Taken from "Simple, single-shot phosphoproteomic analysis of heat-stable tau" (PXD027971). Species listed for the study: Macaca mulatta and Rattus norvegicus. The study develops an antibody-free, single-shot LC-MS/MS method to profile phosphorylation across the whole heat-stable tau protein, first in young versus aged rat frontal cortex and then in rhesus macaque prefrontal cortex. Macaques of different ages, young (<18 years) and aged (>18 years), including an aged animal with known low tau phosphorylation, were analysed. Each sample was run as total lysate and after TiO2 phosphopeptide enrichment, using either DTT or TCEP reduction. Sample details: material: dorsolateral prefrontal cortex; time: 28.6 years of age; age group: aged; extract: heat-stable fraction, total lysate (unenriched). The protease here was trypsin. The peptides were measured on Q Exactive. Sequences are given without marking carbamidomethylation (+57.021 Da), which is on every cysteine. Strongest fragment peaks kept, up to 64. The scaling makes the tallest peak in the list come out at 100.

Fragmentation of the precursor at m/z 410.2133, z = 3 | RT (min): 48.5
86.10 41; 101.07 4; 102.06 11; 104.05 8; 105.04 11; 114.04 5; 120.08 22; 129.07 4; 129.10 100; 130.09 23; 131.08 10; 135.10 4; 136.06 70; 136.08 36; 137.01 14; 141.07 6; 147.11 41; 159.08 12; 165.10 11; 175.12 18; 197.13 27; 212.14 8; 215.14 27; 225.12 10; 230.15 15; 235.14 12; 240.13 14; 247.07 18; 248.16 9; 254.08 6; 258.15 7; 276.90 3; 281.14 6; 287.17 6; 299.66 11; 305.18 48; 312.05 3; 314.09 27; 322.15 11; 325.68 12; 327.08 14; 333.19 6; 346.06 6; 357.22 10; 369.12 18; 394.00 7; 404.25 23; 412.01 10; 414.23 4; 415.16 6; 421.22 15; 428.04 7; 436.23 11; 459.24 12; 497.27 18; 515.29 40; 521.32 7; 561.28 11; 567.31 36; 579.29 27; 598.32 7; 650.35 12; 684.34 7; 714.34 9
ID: TKEGVM(+15.99)YVGTK (prob. 99%)
Molecular formula: C53H89N13O18S; Calculated monoisotopic mass: 1227.6169 Da; Error: +0.9 ppm; Observed mass: 1227.618 Da; Order taken from the database: T1-K2, E3-V5
Annotated peaks:
129.10  y1-H2O
305.18  y3
147.11  y1
515.29  b5
136.08  imm. Y
567.31  y5
130.09  y1-NH3
404.25  y4
497.27  b5-H2O
230.15  b2
650.35  y6-CH4SO
102.06  imm. E
248.16  y2
714.34  y6
104.05  imm. M
212.14  b2-H2O
598.32  b6-CH4SO
258.15  b5^2
287.17  y3-H2O
414.23  int(KEGV)